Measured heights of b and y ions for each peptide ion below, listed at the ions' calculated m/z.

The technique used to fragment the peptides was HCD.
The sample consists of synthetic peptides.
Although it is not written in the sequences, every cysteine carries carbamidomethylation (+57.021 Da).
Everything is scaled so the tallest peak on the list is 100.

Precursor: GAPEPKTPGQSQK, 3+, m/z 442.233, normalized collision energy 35
129.066=20 b2
147.113=18 y1
226.119=3 b3
322.672=32 y6^2+
362.203=12 y3
437.243=6 y8^2+
485.769=100 y9^2+
490.262=6 y4
547.283=17 y5
550.291=4 y10^2+
598.817=13 y11^2+
644.336=80 y6
745.384=43 y7
873.479=7 y8
970.532=19 y9

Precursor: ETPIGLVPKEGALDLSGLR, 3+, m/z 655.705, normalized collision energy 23
231.098=16 b2
345.224=6 y3
387.229=3 y7^2+
432.257=11 y4
498.256=2 b5
545.341=10 y5
579.828=3 y11^2+
611.340=3 b6
628.354=77 y12^2+
660.367=22 y6
677.888=78 y13^2+
710.408=3 b7
734.430=21 y14^2+
762.941=100 y15^2+
773.452=9 y7
819.483=10 y16^2+
868.009=85 y17^2+
1255.700=2 y12

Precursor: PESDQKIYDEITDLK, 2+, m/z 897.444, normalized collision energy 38
147.113=72 y1
227.103=81 b2
260.197=100 y2
314.135=35 b3
375.224=31 y3
399.703=1 b7^2+
429.162=68 b4
476.271=53 y4
481.235=2 b8^2+
538.748=4 b9^2+
555.290=4 y9^2+
557.220=33 b5
589.356=18 y5
603.270=5 b10^2+
685.315=40 b6
718.398=22 y6
767.849=2 b13^2+
784.396=2 y13^2+
798.399=26 b7
833.425=20 y7
961.463=14 b8
996.488=46 y8
1076.490=7 b9
1109.573=30 y9
1205.532=12 b10
1237.667=11 y10
1318.616=2 b11
1534.691=4 b13

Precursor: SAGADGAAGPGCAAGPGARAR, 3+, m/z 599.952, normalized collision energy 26
159.076=3 b2
175.119=1 y1
216.098=4 b3
287.135=2 b4
402.162=1 b5
522.262=1 y11^2+
570.788=6 y12^2+
599.299=100 y13^2+
634.817=19 y14^2+
670.336=6 y15^2+
698.847=13 y16^2+
756.360=16 y17^2+
791.879=4 y18^2+
820.390=12 y19^2+

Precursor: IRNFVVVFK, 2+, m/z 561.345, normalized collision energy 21
147.113=42 y1
294.181=74 y2
393.250=14 y3
414.758=11 b7^2+
729.441=50 b6
828.509=100 b7
975.577=49 b8

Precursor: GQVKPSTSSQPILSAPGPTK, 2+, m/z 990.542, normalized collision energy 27
186.087=35 b2
285.156=32 b3
499.287=36 y5
570.325=5 y6
657.357=10 y7
770.441=4 y8
784.420=5 y16^2+
848.467=26 y17^2+
898.002=6 y18^2+
980.578=23 y10
1000.506=10 b10
1210.643=6 b12
1282.700=8 y13
1323.727=6 b13
1481.796=18 b15
1567.833=100 y16

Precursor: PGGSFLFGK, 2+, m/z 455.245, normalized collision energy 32
147.113=41 y1
155.081=23 b2
204.134=50 y2
212.103=12 b3
299.135=14 b4
351.203=40 y3
446.203=18 b5
464.287=12 y4
559.287=14 b6
611.355=12 y5
755.409=23 y7
812.430=100 y8